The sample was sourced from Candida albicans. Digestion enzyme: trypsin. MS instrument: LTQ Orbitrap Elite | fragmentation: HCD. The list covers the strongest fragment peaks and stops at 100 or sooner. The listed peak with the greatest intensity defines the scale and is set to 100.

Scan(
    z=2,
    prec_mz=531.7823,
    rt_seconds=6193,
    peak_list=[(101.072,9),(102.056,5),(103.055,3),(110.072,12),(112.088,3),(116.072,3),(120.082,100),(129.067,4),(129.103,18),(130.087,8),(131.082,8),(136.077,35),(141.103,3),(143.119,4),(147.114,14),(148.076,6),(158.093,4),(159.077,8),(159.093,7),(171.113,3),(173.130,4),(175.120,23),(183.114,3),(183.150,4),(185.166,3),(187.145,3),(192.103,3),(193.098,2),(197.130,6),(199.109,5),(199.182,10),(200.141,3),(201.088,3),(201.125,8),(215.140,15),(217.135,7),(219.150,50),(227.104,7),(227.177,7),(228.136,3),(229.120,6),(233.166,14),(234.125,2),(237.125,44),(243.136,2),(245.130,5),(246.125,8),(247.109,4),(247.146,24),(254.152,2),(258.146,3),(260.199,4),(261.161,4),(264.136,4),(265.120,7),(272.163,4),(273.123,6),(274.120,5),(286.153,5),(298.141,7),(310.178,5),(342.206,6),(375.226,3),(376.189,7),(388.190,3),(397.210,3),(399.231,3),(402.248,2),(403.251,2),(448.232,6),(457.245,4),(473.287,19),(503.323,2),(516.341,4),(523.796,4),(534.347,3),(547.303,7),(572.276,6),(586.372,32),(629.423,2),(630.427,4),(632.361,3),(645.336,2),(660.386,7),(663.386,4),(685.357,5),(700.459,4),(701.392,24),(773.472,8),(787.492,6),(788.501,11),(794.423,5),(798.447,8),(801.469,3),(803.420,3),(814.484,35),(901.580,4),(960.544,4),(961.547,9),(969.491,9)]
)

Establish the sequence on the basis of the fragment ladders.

Precursor m/z = 531.7823, charge = 2+, neutral mass = 1061.550 Da.

y series from the C-terminal end, starting value H2O + H+ (19.018):
y1 147.114: +128.096 = K
y2 310.178: +163.064 = Y
y3 457.245: +147.067 = F
y4 572.276: +115.031 = D
y5 685.357: +113.081 = L/I
y6 798.447: +113.090 = L/I
Intact peptide (MH+) less the final y ion: 264.11 = a gap that could be T + Y

Combined: {264.11}LLDFYK. These steps give only the mass of each gap. Any L could be I.

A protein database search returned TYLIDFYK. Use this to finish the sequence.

264.11 Da is TY, whose residues add up to 264.111.
Its calculated mass is 1061.543 Da, and the precursor gives 1061.550.

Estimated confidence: very strong
Explained peaks: {"120.082": "Imm-F", "129.103": "y1-H2O+", "130.087": "y1-NH3+", "136.077": "Imm-Y", "147.114": "y1+", "237.125": "a2+", "247.109": "b2-H2O+", "265.120": "b2+", "310.178": "y2+", "342.206": "internal-LID", "376.189": "internal-IDF", "457.245": "y3+", "572.276": "y4+", "685.357": "y5+", "798.447": "y6+"}